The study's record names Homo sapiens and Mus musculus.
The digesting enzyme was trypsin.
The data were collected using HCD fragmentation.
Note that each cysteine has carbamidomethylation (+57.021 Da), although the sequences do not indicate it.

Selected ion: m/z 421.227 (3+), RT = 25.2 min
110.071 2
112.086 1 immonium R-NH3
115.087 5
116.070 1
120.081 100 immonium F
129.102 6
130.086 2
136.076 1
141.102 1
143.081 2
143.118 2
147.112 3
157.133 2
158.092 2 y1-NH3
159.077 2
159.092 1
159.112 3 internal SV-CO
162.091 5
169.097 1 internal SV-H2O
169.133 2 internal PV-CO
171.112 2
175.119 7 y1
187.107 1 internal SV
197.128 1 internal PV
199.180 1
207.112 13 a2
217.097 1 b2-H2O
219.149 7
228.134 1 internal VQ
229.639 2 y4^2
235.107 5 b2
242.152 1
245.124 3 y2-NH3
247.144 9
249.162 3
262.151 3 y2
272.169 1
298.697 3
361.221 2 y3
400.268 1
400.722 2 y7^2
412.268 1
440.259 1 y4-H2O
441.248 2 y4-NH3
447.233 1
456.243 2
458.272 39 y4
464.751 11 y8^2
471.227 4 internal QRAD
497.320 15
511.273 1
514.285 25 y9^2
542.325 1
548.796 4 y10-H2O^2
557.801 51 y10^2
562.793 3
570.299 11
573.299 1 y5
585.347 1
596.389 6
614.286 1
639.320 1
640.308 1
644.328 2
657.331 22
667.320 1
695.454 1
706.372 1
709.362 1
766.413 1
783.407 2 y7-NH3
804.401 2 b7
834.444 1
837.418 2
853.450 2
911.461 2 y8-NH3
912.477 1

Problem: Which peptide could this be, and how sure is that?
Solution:
* FSVQRADPVSR (99%)

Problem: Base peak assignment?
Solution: The ion at m/z 120.081 is immonium F, corresponding to the immonium ion of phenylalanine.

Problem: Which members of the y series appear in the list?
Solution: y1, y2, y3, y4, y5, y7, y8, y9 and y10.

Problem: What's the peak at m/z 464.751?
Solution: The m/z 464.751 peak is y8^2, meaning the last 8 residues (QRADPVSR), charge 2+.